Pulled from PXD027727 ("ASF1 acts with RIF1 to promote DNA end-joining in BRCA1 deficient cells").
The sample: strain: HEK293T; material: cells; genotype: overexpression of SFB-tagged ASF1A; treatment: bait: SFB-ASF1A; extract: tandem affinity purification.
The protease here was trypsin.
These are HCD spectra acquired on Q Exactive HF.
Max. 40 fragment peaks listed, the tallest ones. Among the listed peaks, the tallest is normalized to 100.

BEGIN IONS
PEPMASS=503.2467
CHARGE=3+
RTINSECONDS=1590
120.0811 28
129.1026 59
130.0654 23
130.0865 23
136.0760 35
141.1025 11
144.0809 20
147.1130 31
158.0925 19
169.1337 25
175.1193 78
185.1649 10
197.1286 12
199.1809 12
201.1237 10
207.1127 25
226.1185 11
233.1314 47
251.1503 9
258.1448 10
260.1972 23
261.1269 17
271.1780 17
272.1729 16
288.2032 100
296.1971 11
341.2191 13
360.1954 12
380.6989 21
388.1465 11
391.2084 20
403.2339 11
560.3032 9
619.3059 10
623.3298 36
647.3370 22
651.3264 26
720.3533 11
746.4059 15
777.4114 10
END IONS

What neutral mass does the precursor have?
From (m/z − 1.00728) × 3 we get 1506.718 Da.

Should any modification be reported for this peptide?
No, nothing to report.

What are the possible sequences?
1) SFRPYHTTDDLR	0.90

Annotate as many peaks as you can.
120.0811 imm(F) | 136.0760 imm(Y) | 158.0925 y1-NH3 | 175.1193 y1 | 207.1127 a2 | 271.1780 y2-NH3 | 288.2032 y2 | 391.2084 b3 | 403.2339 y3 | 619.3059 y5 | 623.3298 a5 | 651.3264 b5 | 720.3533 y6

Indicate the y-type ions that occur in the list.
y1, y2, y3, y5 and y6.

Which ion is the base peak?
Ion y2 is the peak at m/z 288.2032: the last 2 residues (LR), charge 1+.

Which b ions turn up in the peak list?
b3 and b5.

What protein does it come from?
Genetic suppressor element 1 (GSE1, Q14687), residues 221 to 232.